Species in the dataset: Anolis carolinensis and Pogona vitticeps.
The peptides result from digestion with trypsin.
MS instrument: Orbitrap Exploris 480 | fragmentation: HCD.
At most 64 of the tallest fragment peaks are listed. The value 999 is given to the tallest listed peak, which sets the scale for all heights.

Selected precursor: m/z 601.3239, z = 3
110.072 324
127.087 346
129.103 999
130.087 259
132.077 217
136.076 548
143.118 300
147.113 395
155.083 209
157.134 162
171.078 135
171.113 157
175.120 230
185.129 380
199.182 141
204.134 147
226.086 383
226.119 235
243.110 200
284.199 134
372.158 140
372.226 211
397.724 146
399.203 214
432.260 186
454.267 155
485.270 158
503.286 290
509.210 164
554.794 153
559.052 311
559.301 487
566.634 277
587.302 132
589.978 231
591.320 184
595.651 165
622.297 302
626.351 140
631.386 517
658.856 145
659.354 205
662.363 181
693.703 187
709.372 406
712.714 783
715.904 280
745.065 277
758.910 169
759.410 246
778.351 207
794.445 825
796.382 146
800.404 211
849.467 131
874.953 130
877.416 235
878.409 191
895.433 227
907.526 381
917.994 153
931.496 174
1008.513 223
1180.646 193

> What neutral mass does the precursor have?
Result 1800.950 Da; calc: (m/z − 1.00728) × 3.

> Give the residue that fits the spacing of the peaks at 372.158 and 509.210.
The separation is 137.052, consistent with histidine (H) at residue mass 137.059.

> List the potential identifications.
NQEHISSVLYKEGLGK
Reliability: confident, 99%
Alternatives: -

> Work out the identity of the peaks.
imm H (110.072); y1-H2O (129.103); y1-NH3 (130.087); imm Y (136.076); internal GL-CO (143.118); y1 (147.113); internal GL (171.113); y2 (204.134); b2-NH3 (226.086); b2 (243.110); b3 (372.158); y7²⁺ (397.724); y8²⁺ (454.267); y5-H2O (485.270); y5 (503.286); b4 (509.210); prec-NH3³⁺ (595.651); b5 (622.297); y6 (631.386); y13²⁺ (715.904); b7-H2O (778.351); y7 (794.445); b8-H2O (877.416); b8-NH3 (878.409); b8 (895.433); y8 (907.526); b9 (1008.513); y11 (1180.646)

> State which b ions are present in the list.
b2, b3, b4, b5, b8 and b9.

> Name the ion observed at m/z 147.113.
m/z 147.113 is labelled y1, which refers to the last residue (K), charge 1+.